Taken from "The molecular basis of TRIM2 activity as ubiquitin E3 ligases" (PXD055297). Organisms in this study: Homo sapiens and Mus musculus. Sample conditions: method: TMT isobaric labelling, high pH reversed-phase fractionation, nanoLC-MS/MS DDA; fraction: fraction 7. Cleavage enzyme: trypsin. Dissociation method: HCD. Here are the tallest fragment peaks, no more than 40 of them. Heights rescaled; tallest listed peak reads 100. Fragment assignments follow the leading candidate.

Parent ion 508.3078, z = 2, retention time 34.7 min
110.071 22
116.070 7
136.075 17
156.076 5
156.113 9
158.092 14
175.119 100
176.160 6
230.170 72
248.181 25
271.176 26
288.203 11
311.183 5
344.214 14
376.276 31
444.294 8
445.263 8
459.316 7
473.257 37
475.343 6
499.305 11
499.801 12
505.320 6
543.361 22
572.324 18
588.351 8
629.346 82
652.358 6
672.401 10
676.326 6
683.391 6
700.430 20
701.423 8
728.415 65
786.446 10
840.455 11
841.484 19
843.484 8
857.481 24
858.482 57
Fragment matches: 175.12: y1, 288.20: y2, 444.29: y4, 543.36: y5, 672.40: y6, 344.21: b1, 473.26: b2, 572.32: b3, 629.35: b4, 728.42: b5, 158.09: y1-NH3, 271.18: y2-NH3, 445.26: a2, 499.31: p-H2O²⁺, 499.80: p-NH3²⁺, 230.17: cleaved tag
Candidate: [TMT6plex]-NEVGVLR (99%)
Modifications: a TMT 6/10/11-plex tag on the N-terminus; Monoisotopic mass: 1014.6025 Da; Precursor mass error: -1.4 ppm; Explained intensity: 61%; Cleavages seen: 6 of 6; Neutral mass: 1014.601 Da; Order not shown by the fragments: none